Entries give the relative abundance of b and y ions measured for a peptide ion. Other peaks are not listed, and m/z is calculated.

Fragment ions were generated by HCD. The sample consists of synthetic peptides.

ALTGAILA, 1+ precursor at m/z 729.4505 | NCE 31
185.1284(10.0) "b2"
203.1390(7.0) "y2"
343.1976(26.0) "b4"
414.2347(100.0) "b5"
527.3188(34.0) "b6"
640.4028(5.0) "b7"

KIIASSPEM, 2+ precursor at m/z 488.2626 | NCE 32
150.0583(100.0) "y1"
242.1863(4.0) "b2"
279.1009(8.0) "y2"
355.2704(19.0) "b3"
376.1537(62.0) "y3"
426.3075(13.0) "b4"
463.1857(15.0) "y4"
513.3395(14.0) "b5"
600.3715(75.0) "b6"
621.2549(2.0) "y6"
697.4243(5.0) "b7"
826.4669(46.0) "b8"

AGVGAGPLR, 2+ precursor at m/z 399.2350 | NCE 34
129.0659(5.0) "b2"
175.1190(10.0) "y1"
228.1343(3.0) "b3"
257.1608(3.0) "y5++"
285.1557(2.0) "b4"
385.2558(5.0) "y3"
442.2773(23.0) "y4"
513.3143(18.0) "y5"
570.3358(100.0) "y6"
669.4042(6.0) "y7"
726.4257(7.0) "y8"

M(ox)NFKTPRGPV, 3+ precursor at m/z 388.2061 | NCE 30
118.0863(6.0) "y1"
215.1390(5.0) "y2"
262.0856(9.0) "b2"
263.1608(15.0) "y5++"
272.1605(3.0) "y3"
313.6847(3.0) "y6++"
319.6520(1.0) "b5++"
377.7321(7.0) "y7++"
409.1540(8.0) "b3"
428.2616(9.0) "y4"
446.2289(3.0) "b7++"
451.2664(7.0) "y8++"
474.7396(12.0) "b8++"
508.2878(8.0) "y9++"
525.3143(100.0) "y5"
626.3621(34.0) "y6"
754.4570(6.0) "y7"

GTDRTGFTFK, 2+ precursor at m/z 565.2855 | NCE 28
147.1128(75.0) "y1"
159.0764(4.0) "b2"
294.1812(54.0) "y2"
368.1747(3.0) "b7++"
395.2289(18.0) "y3"
418.6985(8.0) "b8++"
428.7374(28.0) "y7++"
430.2045(7.0) "b4"
486.2509(3.0) "y8++"
492.2327(2.0) "b9++"
531.2521(3.0) "b5"
542.2973(4.0) "y4"
588.2736(6.0) "b6"
599.3188(6.0) "y5"
700.3665(10.0) "y6"
735.3420(41.0) "b7"
836.3897(100.0) "b8"
971.4945(5.0) "y8"
983.4581(97.0) "b9"

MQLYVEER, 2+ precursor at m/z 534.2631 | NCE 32
175.1190(9.0) "y1"
260.1064(57.0) "b2"
304.1616(16.0) "y2"
348.1716(1.0) "y5++"
373.1904(10.0) "b3"
433.2041(11.0) "y3"
532.2725(22.0) "y4"
695.3359(57.0) "y5"
808.4199(100.0) "y6"
936.4785(11.0) "y7"

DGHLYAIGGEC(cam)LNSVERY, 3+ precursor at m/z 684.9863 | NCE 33
182.0812(9.0) "y1"
310.1146(47.0) "b3"
338.1823(30.0) "y2"
414.2060(5.0) "b8++"
423.1987(40.0) "b4"
442.7167(3.0) "b9++"
467.2249(39.0) "y3"
507.2380(5.0) "b10++"
520.7451(3.0) "y8++"
566.2933(30.0) "y4"
586.2620(38.0) "b5"
653.3253(61.0) "y5"
657.2991(79.0) "b6"
744.3328(2.0) "b14++"
767.3682(100.0) "y6"
770.3832(47.0) "b7"
827.4046(14.0) "b8"
880.4523(29.0) "y7"
884.4261(16.0) "b9"
1013.4687(17.0) "b10"
1040.4829(13.0) "y8"
1173.4994(7.0) "b11"
1283.5685(2.0) "y11"

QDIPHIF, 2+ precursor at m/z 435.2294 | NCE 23
166.0863(10.0) "y1"
244.0928(10.0) "b2"
257.1446(6.0) "y4++"
279.1703(15.0) "y2"
296.1479(8.0) "b5++"
313.6867(4.0) "y5++"
352.6899(11.0) "b6++"
357.1768(5.0) "b3"
416.2292(13.0) "y3"
513.2820(100.0) "y4"
591.2885(9.0) "b5"
626.3661(11.0) "y5"
741.3930(6.0) "y6"